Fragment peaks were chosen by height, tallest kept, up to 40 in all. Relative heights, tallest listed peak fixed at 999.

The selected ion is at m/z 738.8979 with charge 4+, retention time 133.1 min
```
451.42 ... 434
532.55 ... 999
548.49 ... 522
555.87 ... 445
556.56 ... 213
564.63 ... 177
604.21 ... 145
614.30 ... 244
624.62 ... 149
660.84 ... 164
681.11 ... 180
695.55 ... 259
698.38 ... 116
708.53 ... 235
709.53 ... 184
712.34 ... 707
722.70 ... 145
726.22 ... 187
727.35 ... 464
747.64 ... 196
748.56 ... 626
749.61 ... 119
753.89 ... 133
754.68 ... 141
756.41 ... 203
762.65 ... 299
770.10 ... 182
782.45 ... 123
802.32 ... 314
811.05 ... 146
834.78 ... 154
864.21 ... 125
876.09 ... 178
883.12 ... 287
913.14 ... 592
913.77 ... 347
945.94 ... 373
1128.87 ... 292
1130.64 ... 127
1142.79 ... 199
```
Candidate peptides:
1. (+304.21)-VQTDPPSVPIC(+57.02)DLYPN(+0.98)GVFPK(+304.21) (0.60)
Fragment ions: 451.42 [y1]; 532.55 [b2 or y7^2+]; 548.49 [y2]; 695.55 [y3]; 748.56 [b4]; 749.61 [b4 M+1]; 864.21 [b13^2+]; 913.14 [y13^2+]; 945.94 [b14^2+]; 1128.87 [b8]

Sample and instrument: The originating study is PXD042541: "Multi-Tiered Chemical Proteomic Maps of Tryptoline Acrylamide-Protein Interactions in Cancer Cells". In terms of species, the sample is from Homo sapiens. Sample details: strain: Ramos; material: cells. Protein cleavage by trypsin. The fragmentation method was CID. Fragment masses are of low resolution, good to about 0.5 m/z.